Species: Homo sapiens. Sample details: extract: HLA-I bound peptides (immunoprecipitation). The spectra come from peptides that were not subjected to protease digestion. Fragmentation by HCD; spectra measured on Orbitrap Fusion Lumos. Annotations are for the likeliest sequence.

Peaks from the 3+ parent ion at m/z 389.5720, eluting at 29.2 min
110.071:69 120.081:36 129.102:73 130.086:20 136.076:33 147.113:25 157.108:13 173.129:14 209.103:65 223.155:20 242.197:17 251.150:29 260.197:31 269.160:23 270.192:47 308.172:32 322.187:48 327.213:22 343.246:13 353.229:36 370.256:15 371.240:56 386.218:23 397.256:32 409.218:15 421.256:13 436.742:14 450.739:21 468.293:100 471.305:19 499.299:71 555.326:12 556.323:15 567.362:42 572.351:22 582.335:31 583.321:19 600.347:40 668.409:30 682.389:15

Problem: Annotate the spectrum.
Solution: [(110.071, "imm(H)"), (129.102, "y1-H2O"), (130.086, "y1-NH3"), (147.113, "y1"), (209.103, "AH internal"), (223.155, "HL-CO internal"), (242.197, "a2"), (251.150, "HL internal"), (260.197, "y2"), (270.192, "b2"), (308.172, "VAH internal"), (322.187, "AHL internal"), (343.246, "a3"), (353.229, "b3-H2O"), (371.240, "b3"), (397.256, "y3"), (409.218, "TVAH internal"), (421.256, "VAHL internal"), (468.293, "y4"), (471.305, "a4"), (499.299, "b4"), (567.362, "y5"), (572.351, "a5"), (582.335, "b5-H2O"), (583.321, "b5-NH3"), (600.347, "b5"), (668.409, "y6"), (682.389, "b6-NH3")]

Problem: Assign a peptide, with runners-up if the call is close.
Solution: RLTQTVAHLK 0.99

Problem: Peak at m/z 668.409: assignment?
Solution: The peak at m/z 668.409 comes from y6, that is, the last 6 residues (TVAHLK), charge 1+.

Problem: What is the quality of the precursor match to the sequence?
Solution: The calculated m/z is 389.5717, so the error is +0.9 ppm.